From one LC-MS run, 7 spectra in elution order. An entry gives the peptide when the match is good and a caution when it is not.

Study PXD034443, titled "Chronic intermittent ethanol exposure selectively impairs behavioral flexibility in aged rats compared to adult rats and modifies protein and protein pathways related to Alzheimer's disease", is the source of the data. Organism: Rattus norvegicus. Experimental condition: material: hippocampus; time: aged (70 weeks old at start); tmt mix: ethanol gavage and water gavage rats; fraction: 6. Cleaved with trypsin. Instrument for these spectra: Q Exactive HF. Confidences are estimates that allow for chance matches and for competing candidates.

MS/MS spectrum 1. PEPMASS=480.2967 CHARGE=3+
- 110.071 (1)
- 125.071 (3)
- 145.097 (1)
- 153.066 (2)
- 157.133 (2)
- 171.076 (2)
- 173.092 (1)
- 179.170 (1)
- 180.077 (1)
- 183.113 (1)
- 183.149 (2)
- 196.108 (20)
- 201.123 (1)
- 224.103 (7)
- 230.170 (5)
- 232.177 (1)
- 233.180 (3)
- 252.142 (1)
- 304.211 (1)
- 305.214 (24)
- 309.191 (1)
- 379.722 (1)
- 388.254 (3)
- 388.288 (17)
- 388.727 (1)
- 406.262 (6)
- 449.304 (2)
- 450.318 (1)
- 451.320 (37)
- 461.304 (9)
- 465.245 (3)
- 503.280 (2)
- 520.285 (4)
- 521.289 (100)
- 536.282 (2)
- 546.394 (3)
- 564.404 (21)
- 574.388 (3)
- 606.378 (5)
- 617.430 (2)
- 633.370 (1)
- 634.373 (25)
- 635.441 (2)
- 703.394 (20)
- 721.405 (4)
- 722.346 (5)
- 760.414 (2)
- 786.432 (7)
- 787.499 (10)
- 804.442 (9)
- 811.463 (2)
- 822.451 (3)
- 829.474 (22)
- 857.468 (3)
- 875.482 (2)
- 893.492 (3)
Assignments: none made
Candidate peptides: no reliable match

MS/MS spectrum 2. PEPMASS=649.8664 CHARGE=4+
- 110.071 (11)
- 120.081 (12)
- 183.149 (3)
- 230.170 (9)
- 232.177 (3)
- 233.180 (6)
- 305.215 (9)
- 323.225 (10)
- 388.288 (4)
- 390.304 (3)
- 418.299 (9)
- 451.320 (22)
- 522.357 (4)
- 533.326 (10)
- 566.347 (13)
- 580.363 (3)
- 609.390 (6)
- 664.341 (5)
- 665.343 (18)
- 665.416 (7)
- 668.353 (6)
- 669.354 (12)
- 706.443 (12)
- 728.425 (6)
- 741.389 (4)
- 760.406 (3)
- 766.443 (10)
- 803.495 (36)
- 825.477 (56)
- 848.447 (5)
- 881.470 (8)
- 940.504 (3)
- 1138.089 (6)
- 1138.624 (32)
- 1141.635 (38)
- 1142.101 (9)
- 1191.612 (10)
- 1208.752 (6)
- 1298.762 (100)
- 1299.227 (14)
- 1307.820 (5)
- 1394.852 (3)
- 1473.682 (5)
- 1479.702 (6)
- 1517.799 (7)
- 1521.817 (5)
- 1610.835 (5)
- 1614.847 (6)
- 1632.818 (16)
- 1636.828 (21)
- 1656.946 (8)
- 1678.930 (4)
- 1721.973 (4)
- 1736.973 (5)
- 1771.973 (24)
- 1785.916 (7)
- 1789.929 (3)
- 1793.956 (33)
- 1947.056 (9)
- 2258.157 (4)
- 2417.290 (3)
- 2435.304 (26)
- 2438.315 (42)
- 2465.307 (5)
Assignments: 120.081 is immonium F | 305.215 is cleaved tag | 390.304 is a1 | 418.299 is b1 | 451.320 is y1 | 522.357 is y2 | 609.390 is y3 | 706.443 is y4 | 803.495 is y5 | 940.504 is y6 | 1208.752 is b6 | 1307.820 is b7 | 1394.852 is b8 | 1656.946 is b10 | 1793.956 is b11
Candidate peptides:
* (tmtpro)-LK(tmtpro)GEATVSFDDPPSAK(tmtpro) with a sodium ion in place of a proton (+21.982 Da); the site is not settled (very likely, 90%)

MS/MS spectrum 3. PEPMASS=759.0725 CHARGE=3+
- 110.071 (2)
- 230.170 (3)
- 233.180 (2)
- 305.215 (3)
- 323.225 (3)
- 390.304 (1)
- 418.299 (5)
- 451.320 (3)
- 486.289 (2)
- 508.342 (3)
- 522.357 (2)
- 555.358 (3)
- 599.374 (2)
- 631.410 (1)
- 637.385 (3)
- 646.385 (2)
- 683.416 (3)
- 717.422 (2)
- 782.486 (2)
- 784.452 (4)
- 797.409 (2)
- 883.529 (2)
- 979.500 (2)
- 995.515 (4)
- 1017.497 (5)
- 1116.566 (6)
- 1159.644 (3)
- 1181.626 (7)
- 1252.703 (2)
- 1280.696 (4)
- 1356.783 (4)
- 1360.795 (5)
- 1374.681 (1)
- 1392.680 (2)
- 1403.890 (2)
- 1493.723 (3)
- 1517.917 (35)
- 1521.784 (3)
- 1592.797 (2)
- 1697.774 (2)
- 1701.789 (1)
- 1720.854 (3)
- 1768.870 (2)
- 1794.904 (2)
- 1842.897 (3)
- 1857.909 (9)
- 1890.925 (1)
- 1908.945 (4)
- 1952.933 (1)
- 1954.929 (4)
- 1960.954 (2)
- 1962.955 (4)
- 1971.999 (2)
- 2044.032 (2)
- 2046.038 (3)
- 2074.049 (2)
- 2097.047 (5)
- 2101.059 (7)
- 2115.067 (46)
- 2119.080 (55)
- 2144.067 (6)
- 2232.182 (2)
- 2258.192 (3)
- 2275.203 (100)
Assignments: 110.071 is immonium H | 305.215 is cleaved tag | 390.304 is a1 | 418.299 is b1 | 451.320 is y1 | 508.342 is y2 | 555.358 is b2 | 637.385 is y3 | 683.416 is b3 | 782.486 is b4 | 797.409 is y4 | 883.529 is b5 | 995.515 is y6 | 1181.626 is b7 | 1252.703 is a8 | 1280.696 is b8 | 1392.680 is y9 | 1493.723 is y10 | 1592.797 is y11 | 1720.854 is y12 | 1857.909 is y13 | 2275.203 is precursor
Candidate peptides:
* (tmtpro)-LHQVTFEVPTC(cam)EGK(tmtpro) with a sodium ion in place of a proton (+21.982 Da) (unlocalised) (very likely, 90%)

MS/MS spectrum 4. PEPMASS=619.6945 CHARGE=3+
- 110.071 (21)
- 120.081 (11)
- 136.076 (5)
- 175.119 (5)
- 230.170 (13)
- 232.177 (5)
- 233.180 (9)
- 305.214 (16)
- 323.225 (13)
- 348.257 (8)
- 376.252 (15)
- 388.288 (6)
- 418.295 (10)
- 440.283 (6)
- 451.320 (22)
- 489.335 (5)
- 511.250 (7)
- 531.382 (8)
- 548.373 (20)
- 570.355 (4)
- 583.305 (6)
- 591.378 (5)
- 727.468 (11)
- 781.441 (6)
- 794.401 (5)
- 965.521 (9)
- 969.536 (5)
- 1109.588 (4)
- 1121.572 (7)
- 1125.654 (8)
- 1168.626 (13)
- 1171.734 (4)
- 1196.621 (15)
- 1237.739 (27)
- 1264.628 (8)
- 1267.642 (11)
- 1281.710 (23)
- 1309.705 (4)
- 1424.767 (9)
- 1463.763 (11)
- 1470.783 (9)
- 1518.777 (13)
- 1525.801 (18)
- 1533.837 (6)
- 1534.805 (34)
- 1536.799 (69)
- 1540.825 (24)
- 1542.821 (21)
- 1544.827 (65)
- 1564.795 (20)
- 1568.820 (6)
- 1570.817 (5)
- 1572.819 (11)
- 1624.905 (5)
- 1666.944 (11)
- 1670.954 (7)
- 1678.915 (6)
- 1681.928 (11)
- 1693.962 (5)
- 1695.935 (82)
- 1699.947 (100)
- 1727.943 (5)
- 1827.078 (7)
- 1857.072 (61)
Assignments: 305.214 is cleaved tag | 348.257 is a1 | 376.252 is b1 | 451.320 is y1 | 489.335 is b2 | 548.373 is y2 | 794.401 is b5-NH3 | 1109.588 is b8 | 1168.626 is a9 | 1196.621 is b9 | 1281.710 is a10 | 1309.705 is b10 | 1857.072 is precursor
Candidate peptides:
* (tmtpro)-ALNEGGLQSIPK(tmtpro) plus a sodium ion in place of a proton (+21.982 Da), site not determined (toss-up, 40%)
* none of these (toss-up, 60%)

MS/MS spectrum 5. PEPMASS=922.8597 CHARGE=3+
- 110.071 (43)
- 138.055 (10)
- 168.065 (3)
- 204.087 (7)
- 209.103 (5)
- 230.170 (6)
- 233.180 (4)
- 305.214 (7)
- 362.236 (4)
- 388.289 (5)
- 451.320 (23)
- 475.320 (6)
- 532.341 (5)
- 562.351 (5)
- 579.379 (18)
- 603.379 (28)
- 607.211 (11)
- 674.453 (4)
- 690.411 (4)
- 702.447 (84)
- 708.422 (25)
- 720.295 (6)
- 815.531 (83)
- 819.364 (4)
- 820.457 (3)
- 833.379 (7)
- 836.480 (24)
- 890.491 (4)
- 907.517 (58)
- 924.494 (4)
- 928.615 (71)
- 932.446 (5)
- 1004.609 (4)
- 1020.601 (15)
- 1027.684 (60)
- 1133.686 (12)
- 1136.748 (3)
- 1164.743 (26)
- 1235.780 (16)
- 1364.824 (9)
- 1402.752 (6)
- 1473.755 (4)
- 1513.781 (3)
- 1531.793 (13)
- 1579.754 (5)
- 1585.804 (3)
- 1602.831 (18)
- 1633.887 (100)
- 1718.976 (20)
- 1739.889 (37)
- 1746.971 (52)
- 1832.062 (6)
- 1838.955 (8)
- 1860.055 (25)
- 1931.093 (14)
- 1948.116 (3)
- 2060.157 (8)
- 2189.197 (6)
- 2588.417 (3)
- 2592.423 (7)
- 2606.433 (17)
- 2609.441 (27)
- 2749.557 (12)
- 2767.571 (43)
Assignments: 110.071 is immonium H | 209.103 is internal HA | 305.214 is cleaved tag | 362.236 is b1 | 451.320 is y1 | 475.320 is b2 | 532.341 is b3 | 562.351 is y2-NH3 | 579.379 is y2 | 603.379 is b4 | 674.453 is a5 | 690.411 is y3-H2O | 702.447 is b5 | 708.422 is y3 | 815.531 is b6 | 836.480 is y4 | 890.491 is y5-NH3 | 907.517 is y5 | 928.615 is b7 | 1020.601 is y6 | 1027.684 is b8 | 1133.686 is y7 | 1136.748 is a9 | 1164.743 is b9 | 1235.780 is b10 | 1364.824 is b11 | 1402.752 is y10 | 1513.781 is y11-H2O | 1531.793 is y11 | 1585.804 is y12-NH3 | 1602.831 is y12 | 1633.887 is b14 | 1718.976 is a15 | 1739.889 is y13 | 1746.971 is b15 | 1832.062 is a16 | 1838.955 is y14 | 1860.055 is b16 | 1931.093 is b17
Candidate peptides:
* (tmtpro)-GLGAVILVHAEN(-nh3)GDLIAQEQK(tmtpro) (likely, 70%)
* none of these (long shot, 30%)

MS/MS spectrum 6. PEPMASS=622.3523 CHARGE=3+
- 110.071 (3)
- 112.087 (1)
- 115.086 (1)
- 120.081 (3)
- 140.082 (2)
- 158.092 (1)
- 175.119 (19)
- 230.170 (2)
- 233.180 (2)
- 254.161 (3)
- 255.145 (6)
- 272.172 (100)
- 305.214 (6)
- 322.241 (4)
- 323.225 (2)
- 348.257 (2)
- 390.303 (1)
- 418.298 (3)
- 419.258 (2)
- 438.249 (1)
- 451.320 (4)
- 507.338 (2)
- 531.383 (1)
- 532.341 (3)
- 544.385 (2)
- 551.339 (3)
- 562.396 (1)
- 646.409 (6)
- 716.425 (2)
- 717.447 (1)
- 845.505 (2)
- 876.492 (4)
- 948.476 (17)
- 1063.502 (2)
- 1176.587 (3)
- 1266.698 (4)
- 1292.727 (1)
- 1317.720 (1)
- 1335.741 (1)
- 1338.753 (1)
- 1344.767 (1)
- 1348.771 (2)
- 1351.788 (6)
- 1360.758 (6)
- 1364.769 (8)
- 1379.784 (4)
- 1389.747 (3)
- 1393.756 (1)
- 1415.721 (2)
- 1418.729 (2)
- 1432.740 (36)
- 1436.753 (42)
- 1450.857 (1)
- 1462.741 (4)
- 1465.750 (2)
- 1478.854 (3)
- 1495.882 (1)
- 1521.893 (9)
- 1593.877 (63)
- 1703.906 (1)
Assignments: none made
Candidate peptides: not identified

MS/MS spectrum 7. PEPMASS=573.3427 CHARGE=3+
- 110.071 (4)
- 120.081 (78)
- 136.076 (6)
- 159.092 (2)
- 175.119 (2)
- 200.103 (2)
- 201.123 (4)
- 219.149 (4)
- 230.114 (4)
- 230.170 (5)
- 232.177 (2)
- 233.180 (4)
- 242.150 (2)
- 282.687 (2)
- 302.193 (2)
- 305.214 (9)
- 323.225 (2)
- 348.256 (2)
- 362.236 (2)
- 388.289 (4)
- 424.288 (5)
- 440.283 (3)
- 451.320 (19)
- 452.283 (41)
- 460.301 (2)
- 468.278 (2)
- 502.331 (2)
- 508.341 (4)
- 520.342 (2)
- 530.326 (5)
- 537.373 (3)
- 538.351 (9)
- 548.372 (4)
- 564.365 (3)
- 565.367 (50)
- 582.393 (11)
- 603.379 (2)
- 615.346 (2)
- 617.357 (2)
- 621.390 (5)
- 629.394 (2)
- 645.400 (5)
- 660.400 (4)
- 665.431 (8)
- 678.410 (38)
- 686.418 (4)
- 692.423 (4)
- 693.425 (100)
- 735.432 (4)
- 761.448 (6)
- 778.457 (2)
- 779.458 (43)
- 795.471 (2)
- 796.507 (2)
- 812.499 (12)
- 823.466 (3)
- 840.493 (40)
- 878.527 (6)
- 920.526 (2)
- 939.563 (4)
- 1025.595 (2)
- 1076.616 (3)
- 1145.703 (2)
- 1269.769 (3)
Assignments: 120.081 is immonium F | 201.123 is internal VT | 242.150 is internal LQ | 302.193 is y3-H2O++ | 305.214 is cleaved tag | 424.288 is a1 | 451.320 is y1 | 452.283 is b1 | 520.342 is y2-H2O | 537.373 is a2 | 538.351 is y2 | 565.367 is b2 | 603.379 is y3-H2O | 621.390 is y3 | 660.400 is y4-H2O | 665.431 is a3 | 678.410 is y4 | 693.425 is b3 | 761.448 is y5-H2O | 779.458 is y5 | 812.499 is a4 | 823.466 is b4-NH3 | 840.493 is b4 | 878.527 is y6 | 939.563 is b5 | 1025.595 is y7
Candidate peptides:
* (tmtpro)-FLQFVTGT(-h2o)SK(tmtpro) (likely, 75%)
* (tmtpro)-FLQFVTGTS(-h2o)K(tmtpro) (long shot, 15%)
Same sequence; the site is what is uncertain.